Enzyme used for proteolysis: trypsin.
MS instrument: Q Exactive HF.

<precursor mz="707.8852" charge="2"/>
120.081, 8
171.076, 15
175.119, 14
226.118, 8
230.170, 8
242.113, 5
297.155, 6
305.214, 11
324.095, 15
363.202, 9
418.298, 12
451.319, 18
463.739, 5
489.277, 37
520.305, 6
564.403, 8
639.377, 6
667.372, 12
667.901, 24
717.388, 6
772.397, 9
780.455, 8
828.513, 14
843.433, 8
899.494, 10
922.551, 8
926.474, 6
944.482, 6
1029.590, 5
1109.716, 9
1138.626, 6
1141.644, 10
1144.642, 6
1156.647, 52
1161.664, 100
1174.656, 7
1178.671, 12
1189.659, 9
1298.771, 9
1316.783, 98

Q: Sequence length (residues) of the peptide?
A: Peptide length = 9 residues.

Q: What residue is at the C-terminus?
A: R = arginine.

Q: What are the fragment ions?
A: y4 (489.277); y1 (175.119); b5-H3PO4 (828.513); b1 (418.298); tag ion (305.214); y8-H3PO4 (899.494); y6 (717.388); b7-H3PO4 (1029.590)

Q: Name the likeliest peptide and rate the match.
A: [+304.2071]-ILS[+79.9663]IDSNLR
Confidence: secure